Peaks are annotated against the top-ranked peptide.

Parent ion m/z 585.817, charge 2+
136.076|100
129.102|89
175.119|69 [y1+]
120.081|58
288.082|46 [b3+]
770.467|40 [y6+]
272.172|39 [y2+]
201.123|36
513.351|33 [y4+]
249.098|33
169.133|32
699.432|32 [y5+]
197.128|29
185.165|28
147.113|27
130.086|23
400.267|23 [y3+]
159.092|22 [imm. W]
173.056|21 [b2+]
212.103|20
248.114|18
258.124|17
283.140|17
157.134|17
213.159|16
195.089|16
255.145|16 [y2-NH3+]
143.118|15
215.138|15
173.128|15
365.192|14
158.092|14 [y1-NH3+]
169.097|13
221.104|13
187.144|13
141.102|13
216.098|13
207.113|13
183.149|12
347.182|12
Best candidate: GDDIAWIKPR
Assignment confidence: very strong
Mods: none; Calculated monoisotopic mass: 1169.6193 Da; Matched intensity: 32%; Backbone bonds with an ion: 8 of 9; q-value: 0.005; Measured neutral mass: 1169.619 Da; Specificity: one end was not made by the enzyme; Order taken from the database: G1-D2

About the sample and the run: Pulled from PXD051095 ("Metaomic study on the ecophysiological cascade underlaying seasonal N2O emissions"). Long-term metaproteomics, resolved with metagenomes, was combined with ex situ kinetic tests to study the ecophysiology of a nitrous oxide (N2O)-emitting wastewater treatment plant community across seasons. The aim was to find the environmental and operational triggers of nitrification imbalance that lead to N2O emissions. Runs are activated sludge biomass samples collected over time. Sample conditions: organism: wastewater treatment plant microbial community; extract: total protein, tryptic peptides. Digestion was done with trypsin. Peptides were fragmented with HCD and the spectra were recorded on Q Exactive Plus.